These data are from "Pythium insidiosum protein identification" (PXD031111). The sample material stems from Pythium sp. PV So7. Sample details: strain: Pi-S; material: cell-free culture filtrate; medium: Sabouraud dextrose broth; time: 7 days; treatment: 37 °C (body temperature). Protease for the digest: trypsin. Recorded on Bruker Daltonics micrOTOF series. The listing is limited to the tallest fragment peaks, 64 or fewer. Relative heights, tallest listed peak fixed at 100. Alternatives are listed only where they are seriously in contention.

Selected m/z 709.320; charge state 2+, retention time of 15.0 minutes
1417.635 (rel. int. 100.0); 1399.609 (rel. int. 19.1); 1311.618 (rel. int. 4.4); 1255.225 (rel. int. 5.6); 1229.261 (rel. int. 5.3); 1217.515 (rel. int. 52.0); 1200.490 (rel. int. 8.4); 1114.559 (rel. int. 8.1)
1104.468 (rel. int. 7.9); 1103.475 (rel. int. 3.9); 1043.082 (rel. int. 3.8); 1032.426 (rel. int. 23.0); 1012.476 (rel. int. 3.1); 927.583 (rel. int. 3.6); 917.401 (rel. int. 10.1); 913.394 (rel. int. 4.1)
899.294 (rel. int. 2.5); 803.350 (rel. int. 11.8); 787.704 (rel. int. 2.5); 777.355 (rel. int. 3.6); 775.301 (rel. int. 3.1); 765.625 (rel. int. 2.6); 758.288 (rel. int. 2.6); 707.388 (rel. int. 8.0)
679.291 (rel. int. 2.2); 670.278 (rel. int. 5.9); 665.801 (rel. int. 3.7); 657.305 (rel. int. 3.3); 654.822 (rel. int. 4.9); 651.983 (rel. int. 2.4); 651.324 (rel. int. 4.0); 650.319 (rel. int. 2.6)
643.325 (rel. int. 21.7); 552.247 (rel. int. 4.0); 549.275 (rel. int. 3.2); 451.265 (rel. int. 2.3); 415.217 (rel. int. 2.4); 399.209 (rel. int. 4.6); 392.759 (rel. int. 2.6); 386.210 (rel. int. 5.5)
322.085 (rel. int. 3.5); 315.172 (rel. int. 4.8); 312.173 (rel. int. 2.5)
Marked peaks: {"1217.515": "y10+", "1032.426": "y8+", "643.325": "y5+", "803.350": "y6+", "917.401": "y7+", "1200.490": "y10-NH3+", "386.210": "b4+", "315.172": "b3+", "399.209": "y3+", "552.247": "y9++", "1103.475": "y9+", "665.801": "y11++", "775.301": "b7+", "758.288": "b7-NH3+", "312.173": "y2+"}
Ranked matches:
- SINADNC(cam)PFSHR [99%]
Modified residues: carbamidomethylation on C7
Formula: C58H88N20O20S
Share of listed intensity explained: 42%
Bond coverage: 9 of 11
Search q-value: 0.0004